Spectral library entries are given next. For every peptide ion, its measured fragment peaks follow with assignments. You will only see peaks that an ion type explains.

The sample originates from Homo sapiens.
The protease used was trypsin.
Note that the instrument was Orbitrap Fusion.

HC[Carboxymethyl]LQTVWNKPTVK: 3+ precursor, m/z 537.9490
<147.112, 19> (y1),<159.091, 53> (immonium W),<173.127, 10> (int(TV-CO)),<201.124, 4> (int(TV)),<230.113, 7> (int(QT))
<246.180, 9> (y2),<270.614, 12> (b4(2+)),<271.086, 12> (a2),<280.166, 6> (int(PTV-H2O)),<298.176, 8> (int(PTV))
<299.079, 20> (b2),<312.134, 16> (b5-H2O(2+)),<321.141, 9> (b5(2+)),<394.155, 10> (b3-H2O),<412.161, 6> (b3)
<426.271, 19> (y4-H2O),<428.238, 9> (y7-NH3(2+)),<436.753, 19> (y7(2+)),<444.281, 62> (y4),<463.712, 6> (b7(2+))
<531.941, 9> (prec-H2O(3+)),<532.275, 15> (prec-NH3(3+)),<540.222, 42> (b4),<572.375, 19> (y5),<623.261, 63> (b5-H2O)
<641.270, 54> (b5),<686.418, 52> (y6),<712.348, 10> (a6),<722.329, 25> (b6-H2O),<724.361, 5> (b12-H2O(2+))
<737.888, 14> (y12(2+)),<740.339, 41> (b6),<872.496, 100> (y7),<971.568, 7> (y8),<1040.463, 6> (b8)
Chance of being right: 99%

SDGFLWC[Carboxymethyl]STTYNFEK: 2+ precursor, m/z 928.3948
<159.091, 6> (immonium W),<175.071, 2> (a2),<177.102, 7> (int(GF-CO)),<203.066, 8> (b2),<205.096, 4> (int(GF))
<233.164, 2> (int(FL-CO)),<242.076, 3> (b3-H2O),<258.144, 4> (y2-H2O),<260.087, 33> (b3),<261.158, 2> (int(FL))
<272.175, 4> (int(LW-CO)),<276.155, 4> (y2),<300.170, 6> (int(LW)),<318.181, 6> (int(GFL)),<320.122, 8> (int(DGF))
<379.161, 43> (a4),<389.145, 14> (b4-H2O),<405.216, 2> (y3-H2O),<407.155, 30> (b4),<423.223, 10> (y3)
<433.207, 3> (int(DGFL)),<492.245, 17> (a5),<502.229, 15> (b5-H2O),<504.258, 5> (int(GFLW)),<520.239, 18> (b5)
<537.266, 20> (y4),<548.212, 5> (int(LWC[Carboxymethyl]S)),<678.323, 7> (a6),<688.308, 3> (b6-H2O),<700.330, 16> (y5)
<706.317, 10> (b6),<801.378, 12> (y6),<867.332, 4> (b7),<902.429, 13> (y7),<989.455, 36> (y8)
<1132.453, 4> (y9-H2O),<1133.455, 5> (y9-H2O isotope),<1150.469, 90> (y9),<1301.502, 2> (b11-H2O),<1318.536, 3> (y10-H2O)
<1319.533, 7> (b11),<1336.547, 100> (y10),<1449.631, 27> (y11),<1596.705, 3> (y12)
Chance of being right: 99%